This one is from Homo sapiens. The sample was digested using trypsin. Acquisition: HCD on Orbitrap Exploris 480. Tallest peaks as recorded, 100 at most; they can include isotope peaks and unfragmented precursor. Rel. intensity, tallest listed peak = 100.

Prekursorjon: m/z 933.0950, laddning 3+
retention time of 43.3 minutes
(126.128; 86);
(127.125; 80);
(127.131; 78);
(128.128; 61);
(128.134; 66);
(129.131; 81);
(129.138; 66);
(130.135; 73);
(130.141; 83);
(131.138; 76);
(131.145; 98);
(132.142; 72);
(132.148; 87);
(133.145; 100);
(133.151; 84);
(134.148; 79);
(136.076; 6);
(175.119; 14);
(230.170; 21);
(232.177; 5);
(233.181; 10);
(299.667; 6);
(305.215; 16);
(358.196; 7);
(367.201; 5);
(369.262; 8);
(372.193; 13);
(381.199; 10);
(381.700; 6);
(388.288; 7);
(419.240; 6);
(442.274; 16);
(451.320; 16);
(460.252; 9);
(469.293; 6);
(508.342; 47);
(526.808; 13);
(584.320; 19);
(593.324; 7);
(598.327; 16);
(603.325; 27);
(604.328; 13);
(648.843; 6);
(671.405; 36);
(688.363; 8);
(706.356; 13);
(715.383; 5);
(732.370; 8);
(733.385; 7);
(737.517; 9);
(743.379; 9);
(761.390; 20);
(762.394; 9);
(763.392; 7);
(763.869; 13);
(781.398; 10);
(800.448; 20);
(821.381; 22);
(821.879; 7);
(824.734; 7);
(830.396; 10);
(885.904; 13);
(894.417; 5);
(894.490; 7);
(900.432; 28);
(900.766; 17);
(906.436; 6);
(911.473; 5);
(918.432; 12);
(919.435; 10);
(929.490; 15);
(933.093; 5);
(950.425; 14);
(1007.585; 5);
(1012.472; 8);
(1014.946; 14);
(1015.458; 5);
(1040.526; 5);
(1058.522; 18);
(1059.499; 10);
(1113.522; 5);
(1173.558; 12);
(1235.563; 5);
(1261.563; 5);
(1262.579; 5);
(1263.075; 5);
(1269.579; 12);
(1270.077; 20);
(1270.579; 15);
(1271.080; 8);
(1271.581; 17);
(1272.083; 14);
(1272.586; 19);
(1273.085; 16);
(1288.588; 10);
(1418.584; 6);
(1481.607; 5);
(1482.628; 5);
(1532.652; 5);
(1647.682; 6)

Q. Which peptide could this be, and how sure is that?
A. [+304.2071]-K[+304.2071]MS[+79.9663]DDEDDDEEEYGK[+304.2071]
Conf.: 99%
Other possibilities: none in contention

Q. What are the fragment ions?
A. 133.145 [reporter]; 131.145 [reporter]; 132.148 [reporter]; 126.128 [reporter]; 133.151 [reporter]; 130.141 [reporter]; 129.131 [reporter]; 127.125 [reporter]; 134.148 [reporter]; 127.131 [reporter]; 131.138 [reporter]; 130.135 [reporter]; 132.142 [reporter]; 128.134 [reporter]; 129.138 [reporter]; 128.128 [reporter]; 508.342 [y2]; 671.405 [y3]; 900.432 [prec-98(3+)]; 821.381 [b9-98(2+)]; 800.448 [y4]; 584.320 [b5-98(2+)]; 900.766 [prec-98(3+) M+1]; 451.320 [y1]; 305.215 [cleaved tag]; 929.490 [y5]; 1014.946 [b12-98(2+)]; 950.425 [b11-98(2+)]; 763.869 [b8-98(2+)]; 885.904 [b10-98(2+)]; 706.356 [b7-98(2+)]; 526.808 [b4-98(2+)]; 1173.558 [y7]; 1288.588 [y8]; 737.517 [b1]; 369.262 [b1(2+)]; 821.879 [b9-98(2+) M+1]; 136.076 [immonium Y]; 469.293 [b3-98(2+)]; 648.843 [b6-98(2+)]; 1647.682 [y11]; 911.473 [y5-18]; 1040.526 [y6-18]; 1532.652 [y10]; 933.093 [prec(3+)]

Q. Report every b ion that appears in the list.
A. b1.

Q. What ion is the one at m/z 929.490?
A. m/z 929.490 corresponds to y5, i.e. the last 5 residues (EEYGK), charge 1+.

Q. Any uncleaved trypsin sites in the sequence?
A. 1 missed: after K1.